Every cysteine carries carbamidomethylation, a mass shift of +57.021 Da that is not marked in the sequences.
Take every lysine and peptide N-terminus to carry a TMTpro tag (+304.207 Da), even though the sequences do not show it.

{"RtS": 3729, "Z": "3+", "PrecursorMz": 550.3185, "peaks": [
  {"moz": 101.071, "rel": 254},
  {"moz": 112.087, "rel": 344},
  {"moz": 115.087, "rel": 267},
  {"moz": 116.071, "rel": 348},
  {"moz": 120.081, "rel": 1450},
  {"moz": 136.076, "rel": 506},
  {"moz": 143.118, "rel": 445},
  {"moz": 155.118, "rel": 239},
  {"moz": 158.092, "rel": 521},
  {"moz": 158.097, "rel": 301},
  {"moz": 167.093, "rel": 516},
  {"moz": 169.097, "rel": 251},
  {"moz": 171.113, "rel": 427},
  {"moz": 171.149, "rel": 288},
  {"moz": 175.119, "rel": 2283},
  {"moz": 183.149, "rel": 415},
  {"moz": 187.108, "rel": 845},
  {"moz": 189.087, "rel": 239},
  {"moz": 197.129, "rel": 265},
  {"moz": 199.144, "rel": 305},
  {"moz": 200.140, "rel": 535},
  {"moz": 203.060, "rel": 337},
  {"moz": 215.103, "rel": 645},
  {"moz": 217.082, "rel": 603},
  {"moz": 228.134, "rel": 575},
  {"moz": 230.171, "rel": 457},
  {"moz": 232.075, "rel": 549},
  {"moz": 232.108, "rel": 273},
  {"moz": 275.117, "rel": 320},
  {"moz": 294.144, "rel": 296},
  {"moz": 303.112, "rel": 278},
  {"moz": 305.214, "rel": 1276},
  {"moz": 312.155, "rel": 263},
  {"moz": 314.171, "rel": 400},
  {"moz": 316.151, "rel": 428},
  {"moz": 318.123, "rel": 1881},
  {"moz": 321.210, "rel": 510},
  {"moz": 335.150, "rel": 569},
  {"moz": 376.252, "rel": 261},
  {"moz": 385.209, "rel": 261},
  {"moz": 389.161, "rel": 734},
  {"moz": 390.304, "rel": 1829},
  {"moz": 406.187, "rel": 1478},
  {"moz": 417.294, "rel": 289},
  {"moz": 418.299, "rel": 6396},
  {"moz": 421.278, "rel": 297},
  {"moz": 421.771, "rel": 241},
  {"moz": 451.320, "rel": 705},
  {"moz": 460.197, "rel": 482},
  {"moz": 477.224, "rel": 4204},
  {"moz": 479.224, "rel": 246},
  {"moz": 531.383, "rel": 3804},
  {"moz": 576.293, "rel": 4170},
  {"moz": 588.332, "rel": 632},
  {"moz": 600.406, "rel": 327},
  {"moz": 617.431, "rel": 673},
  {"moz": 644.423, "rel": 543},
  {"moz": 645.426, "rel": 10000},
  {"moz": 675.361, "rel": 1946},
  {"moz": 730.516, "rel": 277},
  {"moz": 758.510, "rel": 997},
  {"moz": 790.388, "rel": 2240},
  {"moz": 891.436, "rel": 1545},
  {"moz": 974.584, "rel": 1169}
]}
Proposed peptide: ILNITDVVAACR (99%)
Modifications: only the fixed ones; Theoretical neutral mass: 1647.9303 Da; Mass error: +2.1 ppm; Share of listed intensity explained: 84%; Backbone bonds with an ion: 11 of 11; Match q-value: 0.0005; Order taken from the database: none
Explained peaks: 175.12 y1 +R, 335.15 y2 +C, 406.19 y3 +A, 477.22 y4 +A, 576.29 y5 +V, 675.36 y6 +V, 790.39 y7 +D, 891.44 y8 +T, 418.30 b1 +I, 531.38 b2 +L, 645.43 b3 +N, 758.51 b4 +I, 974.58 b6 +TD, 158.09 y1-17, 318.12 y2-17, 389.16 y3-17, 460.20 y4-17, 390.30 a1, 617.43 a3, 730.52 a4, 143.12 int(VA-28), 171.11 int(VA), 171.15 int(VV-28), 187.11 int(DV-28), 189.09 int(TD-28), 199.14 int(VV), 200.14 int(LN-28), 215.10 int(DV), 217.08 int(TD), 228.13 int(LN), 232.08 int(AC), 303.11 int(AAC), 314.17 int(DVV), 316.15 int(TDV), 385.21 int(DVVA), 112.09 R-17 immonium, 305.21 whole tag

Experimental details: Sample organism: Homo sapiens. Sample conditions: strain: HEK293; material: cells; fraction: 18. Digestion: trypsin. These are HCD spectra acquired on Q Exactive.